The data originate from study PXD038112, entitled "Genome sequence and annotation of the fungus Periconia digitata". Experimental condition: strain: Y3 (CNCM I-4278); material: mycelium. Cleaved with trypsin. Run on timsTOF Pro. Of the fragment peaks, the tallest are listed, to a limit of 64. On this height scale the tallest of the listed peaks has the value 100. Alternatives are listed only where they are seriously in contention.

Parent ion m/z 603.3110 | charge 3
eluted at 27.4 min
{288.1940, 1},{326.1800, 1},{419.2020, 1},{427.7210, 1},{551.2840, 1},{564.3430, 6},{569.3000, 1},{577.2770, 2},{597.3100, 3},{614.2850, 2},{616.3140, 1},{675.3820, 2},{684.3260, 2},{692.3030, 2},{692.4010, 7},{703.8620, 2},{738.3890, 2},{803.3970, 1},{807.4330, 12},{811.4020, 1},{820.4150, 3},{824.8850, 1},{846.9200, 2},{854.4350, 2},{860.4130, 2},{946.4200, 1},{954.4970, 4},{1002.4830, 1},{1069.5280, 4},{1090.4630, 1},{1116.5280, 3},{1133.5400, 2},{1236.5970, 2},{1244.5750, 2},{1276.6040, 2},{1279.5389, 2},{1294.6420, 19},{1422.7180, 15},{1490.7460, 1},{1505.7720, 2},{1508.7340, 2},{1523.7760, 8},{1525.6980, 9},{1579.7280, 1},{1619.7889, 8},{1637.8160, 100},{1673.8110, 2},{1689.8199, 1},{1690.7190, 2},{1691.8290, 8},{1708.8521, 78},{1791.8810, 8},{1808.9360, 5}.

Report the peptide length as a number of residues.
Length: 15 residues.

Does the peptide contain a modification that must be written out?
No reportable modification.

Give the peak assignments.
419.2020 (b8-NH3(2+)); 427.7210 (b8(2+)); 564.3430 (y4); 597.3100 (prec-H2O(3+)); 614.2850 (b11-NH3(2+)); 675.3820 (y5-NH3); 692.4010 (y5); 807.4330 (y6); 854.4350 (b8); 954.4970 (y7); 1069.5280 (y8); 1116.5280 (b10); 1244.5750 (b11); 1276.6040 (y10-H2O); 1294.6420 (y10); 1422.7180 (y11); 1505.7720 (y12-H2O); 1523.7760 (y12); 1619.7889 (y13-H2O); 1637.8160 (y13); 1691.8290 (y14-NH3); 1708.8521 (y14)

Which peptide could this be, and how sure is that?
VANTKPQDFDQYILR
Confidence in the match: 99%